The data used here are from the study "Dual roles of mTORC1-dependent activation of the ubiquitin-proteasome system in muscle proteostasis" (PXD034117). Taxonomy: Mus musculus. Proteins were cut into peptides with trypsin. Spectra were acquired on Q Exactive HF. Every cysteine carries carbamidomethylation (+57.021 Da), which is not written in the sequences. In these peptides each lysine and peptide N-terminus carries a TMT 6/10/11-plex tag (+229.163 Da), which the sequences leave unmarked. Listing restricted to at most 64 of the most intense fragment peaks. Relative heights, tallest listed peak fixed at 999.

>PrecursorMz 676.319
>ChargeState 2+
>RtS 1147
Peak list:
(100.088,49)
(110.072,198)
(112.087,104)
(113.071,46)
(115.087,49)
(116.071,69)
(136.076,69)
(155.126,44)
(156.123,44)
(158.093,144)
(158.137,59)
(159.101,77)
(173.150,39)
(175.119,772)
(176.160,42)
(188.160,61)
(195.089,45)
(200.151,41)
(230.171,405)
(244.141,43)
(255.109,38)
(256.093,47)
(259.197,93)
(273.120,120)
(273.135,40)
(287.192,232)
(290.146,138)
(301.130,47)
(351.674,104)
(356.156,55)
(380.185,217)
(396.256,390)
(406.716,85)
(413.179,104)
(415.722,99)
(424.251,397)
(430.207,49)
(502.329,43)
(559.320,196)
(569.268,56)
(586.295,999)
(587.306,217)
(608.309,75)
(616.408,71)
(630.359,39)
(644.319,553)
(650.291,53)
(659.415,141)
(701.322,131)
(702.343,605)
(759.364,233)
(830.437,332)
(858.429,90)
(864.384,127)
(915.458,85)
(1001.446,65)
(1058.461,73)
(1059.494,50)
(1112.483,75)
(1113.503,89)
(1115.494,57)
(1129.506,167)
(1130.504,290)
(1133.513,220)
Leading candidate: GHYDGVGM(ox)DR (prob. 99%)
Mods: oxidation on M8
Chemical formula: C53[13C]4H87N16[15N]O19S
Explained intensity: 70%
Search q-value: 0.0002
Protein: Nebulin-related-anchoring protein (Nrap, Q80XB4)
Position in protein: 415-424
Precursor neutral mass: 1350.623 Da
Residues whose order the peaks leave open: Y3-D4
Ion assignments:
175.12,y1+
290.15,y2+
650.29,y6+
287.19,b1+
424.25,b2+
702.34,b4+
759.36,b5+
380.19,b5++
858.43,b6+
915.46,b7+
158.09,y1-NH3+
273.12,y2-NH3+
430.21,y4-CH4SO+
586.30,y6-CH4SO+
701.32,y7-CH4SO+
864.38,y8-CH4SO+
1001.45,y9-CH4SO+
259.20,a1+
396.26,a2+
559.32,a3+
830.44,a6+
644.32,precursor-CH4SO++
273.14,internal HY-CO
301.13,internal HY
110.07,imm H
112.09,imm R-NH3
136.08,imm Y
230.17,whole tag